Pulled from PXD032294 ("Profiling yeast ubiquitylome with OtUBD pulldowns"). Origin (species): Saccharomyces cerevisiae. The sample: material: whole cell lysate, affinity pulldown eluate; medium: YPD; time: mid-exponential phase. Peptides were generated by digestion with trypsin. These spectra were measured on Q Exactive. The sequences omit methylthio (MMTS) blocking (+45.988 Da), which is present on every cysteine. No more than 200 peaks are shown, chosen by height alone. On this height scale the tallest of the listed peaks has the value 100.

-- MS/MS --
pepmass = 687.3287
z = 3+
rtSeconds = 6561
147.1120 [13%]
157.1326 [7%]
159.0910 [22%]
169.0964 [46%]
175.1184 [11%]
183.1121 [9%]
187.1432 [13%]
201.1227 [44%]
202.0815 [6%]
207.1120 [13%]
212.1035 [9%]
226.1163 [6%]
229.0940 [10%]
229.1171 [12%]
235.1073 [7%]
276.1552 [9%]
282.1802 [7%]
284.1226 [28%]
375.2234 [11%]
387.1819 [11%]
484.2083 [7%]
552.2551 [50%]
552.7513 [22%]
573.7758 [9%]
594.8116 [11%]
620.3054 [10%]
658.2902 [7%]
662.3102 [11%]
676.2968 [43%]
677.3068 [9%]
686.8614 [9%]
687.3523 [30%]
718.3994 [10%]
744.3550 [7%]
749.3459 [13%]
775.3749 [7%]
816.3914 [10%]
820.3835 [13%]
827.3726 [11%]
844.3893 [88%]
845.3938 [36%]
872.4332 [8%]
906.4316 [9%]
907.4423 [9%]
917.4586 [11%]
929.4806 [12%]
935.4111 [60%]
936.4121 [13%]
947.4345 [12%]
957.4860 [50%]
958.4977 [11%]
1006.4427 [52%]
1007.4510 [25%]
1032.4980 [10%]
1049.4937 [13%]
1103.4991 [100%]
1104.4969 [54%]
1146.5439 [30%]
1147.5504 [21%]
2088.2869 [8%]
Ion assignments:
- y1, 147.1120
- y2, 276.1552
- y3, 375.2234
- y5, 620.3054
- y6, 749.3459
- y7, 820.3835
- y8, 935.4111
- y9, 1006.4427
- y10, 1103.4991
- y10²⁺, 552.2551
- b3, 229.0940
- b7, 676.2968
- b8²⁺, 387.1819
- b9, 844.3893
- b10, 957.4860
- y17-H2O²⁺, 907.4423
- b7-H2O, 658.2902
- b9-NH3, 827.3726
- a10, 929.4806
- int PA, 169.0964
- int VE-CO, 201.1227
- int VE, 229.1171
- int PAL, 282.1802
- int PAD, 284.1226
- b9 13C, 845.3938
- y8 13C, 936.4121
- b10 13C, 958.4977
- y9 13C, 1007.4510
- y10 13C, 1104.4969
Putative peptide: GGNKGDFPALPADAENMVEK (0.99)
Modifications: none
Monoisotopic mass: 2058.9681 Da
Precursor error: -1.8 ppm
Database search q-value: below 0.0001
Taxon: Saccharomyces cerevisiae
Stretches of unproven order: G1-N3, K4-F7, N16-M17